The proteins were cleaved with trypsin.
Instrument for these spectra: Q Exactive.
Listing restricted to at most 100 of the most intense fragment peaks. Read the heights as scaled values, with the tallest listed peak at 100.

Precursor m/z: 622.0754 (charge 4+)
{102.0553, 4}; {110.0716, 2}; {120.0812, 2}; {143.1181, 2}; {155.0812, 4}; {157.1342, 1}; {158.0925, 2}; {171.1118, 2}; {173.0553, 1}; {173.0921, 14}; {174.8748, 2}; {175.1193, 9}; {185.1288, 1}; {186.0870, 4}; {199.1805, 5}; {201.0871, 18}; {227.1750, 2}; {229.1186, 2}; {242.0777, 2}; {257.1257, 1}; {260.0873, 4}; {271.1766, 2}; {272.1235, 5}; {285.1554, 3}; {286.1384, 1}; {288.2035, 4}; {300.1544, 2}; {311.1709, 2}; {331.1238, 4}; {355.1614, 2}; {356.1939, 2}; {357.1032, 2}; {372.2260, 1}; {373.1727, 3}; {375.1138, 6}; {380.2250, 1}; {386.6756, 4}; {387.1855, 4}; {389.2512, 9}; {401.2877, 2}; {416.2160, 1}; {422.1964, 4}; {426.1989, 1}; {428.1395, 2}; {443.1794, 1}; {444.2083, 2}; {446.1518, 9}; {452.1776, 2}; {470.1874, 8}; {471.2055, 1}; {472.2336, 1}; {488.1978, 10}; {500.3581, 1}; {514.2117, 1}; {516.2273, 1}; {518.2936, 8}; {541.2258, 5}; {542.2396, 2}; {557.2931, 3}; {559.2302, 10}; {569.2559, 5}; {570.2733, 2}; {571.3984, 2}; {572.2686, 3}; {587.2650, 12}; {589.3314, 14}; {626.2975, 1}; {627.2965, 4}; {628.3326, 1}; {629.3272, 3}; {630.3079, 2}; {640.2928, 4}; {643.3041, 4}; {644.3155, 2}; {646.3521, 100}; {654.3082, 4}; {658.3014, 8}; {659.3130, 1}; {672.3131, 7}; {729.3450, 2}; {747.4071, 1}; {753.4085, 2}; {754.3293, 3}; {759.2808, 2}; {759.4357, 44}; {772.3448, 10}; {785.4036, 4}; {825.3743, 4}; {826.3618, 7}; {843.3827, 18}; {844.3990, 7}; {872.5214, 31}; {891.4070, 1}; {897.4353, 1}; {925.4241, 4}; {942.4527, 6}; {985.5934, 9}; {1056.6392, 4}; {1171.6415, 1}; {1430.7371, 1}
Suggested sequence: AEATDVANAVLDGSDAILLGAETLR (prob. 99%)
Molecular formula: C105H177N29O40; Error: +0.7 ppm; Explained intensity: 78%; Bond coverage: 20 of 24; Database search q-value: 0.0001; Precursor neutral mass: 2484.272 Da
Peaks accounted for: 102.0553 Imm-E, 143.1181 internal-VA-CO, 157.1342 internal-AI-CO, 158.0925 y1-NH3, 171.1118 internal-VA, 173.0553 internal-DG, 173.0921 a2, 175.1193 y1, 185.1288 internal-AI, 186.0870 internal-AN, 199.1805 internal-IL-CO, 201.0871 b2, 227.1750 internal-IL, 229.1186 internal-LD, 242.0777 internal-DGS-H2O, 257.1257 internal-ANA, 260.0873 internal-DGS, 271.1766 y2-NH3, 272.1235 b3, 285.1554 internal-VAN, 286.1384 internal-DVA, 288.2035 y2, 300.1544 internal-DAI, 331.1238 internal-GSDA, 355.1614 b4-H2O, 356.1939 internal-VANA, 372.2260 y3-NH3, 373.1727 b4, 375.1138 internal-DGSD, 380.2250 y7²⁺, 387.1855 internal-ATDV, 389.2512 y3, 470.1874 b5-H2O, 488.1978 b5, 518.2936 y4, 569.2559 b6-H2O, 587.2650 b6, 589.3314 y5, 629.3272 y6-NH3, 630.3079 a7, 640.2928 b7-H2O, 646.3521 y6, 658.3014 b7, 754.3293 b8-H2O, 759.4357 y7, 772.3448 b8, 825.3743 b9-H2O, 826.3618 b9-NH3, 843.3827 b9, 872.5214 y8, 925.4241 b10-NH3, 942.4527 b10, 985.5934 y9, 1056.6392 y10, 1430.7371 y14